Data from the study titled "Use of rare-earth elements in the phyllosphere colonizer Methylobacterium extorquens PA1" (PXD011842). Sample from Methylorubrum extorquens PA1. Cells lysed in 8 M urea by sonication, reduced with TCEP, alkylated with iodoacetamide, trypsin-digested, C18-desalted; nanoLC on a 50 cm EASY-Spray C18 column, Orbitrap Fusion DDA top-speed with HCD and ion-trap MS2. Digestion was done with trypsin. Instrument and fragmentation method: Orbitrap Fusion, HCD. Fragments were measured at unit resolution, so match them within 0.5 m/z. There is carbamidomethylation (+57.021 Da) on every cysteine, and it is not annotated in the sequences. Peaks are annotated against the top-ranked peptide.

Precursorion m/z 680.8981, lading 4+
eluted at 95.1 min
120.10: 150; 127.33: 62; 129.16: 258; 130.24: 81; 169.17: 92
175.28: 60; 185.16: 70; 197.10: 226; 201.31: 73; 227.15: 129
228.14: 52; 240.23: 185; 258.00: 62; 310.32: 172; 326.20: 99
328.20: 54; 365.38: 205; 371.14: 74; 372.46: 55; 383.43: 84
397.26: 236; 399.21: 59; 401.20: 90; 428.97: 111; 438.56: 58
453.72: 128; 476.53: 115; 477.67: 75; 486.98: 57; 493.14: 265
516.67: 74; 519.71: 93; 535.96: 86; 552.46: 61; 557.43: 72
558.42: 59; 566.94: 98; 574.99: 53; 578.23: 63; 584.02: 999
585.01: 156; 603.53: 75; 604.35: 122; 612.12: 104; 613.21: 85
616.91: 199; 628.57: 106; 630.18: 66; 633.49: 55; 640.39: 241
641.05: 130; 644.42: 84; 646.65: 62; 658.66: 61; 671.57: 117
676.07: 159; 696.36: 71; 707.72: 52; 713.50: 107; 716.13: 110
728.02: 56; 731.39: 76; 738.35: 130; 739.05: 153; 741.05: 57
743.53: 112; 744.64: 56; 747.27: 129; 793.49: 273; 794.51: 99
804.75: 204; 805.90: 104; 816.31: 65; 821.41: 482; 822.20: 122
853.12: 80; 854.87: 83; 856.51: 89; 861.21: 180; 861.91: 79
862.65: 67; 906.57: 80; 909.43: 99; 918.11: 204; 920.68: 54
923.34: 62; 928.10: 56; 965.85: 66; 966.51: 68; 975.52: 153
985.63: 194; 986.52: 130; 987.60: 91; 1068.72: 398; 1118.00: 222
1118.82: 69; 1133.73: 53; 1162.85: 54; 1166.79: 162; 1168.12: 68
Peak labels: 731.39 y6; 1166.79 y11; 584.02 y11++; 640.39 y12++; 738.35 y14++; 644.42 b6; 743.53 b7; 856.51 b8; 428.97 b8++; 985.63 b9; 566.94 b10++; 821.41 b23+++; 557.43 y5-H2O; 129.16 a1 or y1-H2O; 120.10 F immonium; 744.64 b7 isotope; 986.52 b9 isotope
Top hit: RMPGTTVIEFLPVIPPGLARPAFLK (secure)
Formula: C129H210N32O30S; Theoretical neutral mass: 2719.5611 Da; Mass error: +0.8 ppm; Matched intensity: 28%; Backbone bonds with an ion: 10 of 24; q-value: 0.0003; Measured neutral mass: 2719.563 Da; Residues whose order the peaks leave open: R1-T6, P12-V13, P15-A19, R20-F23, L24-K25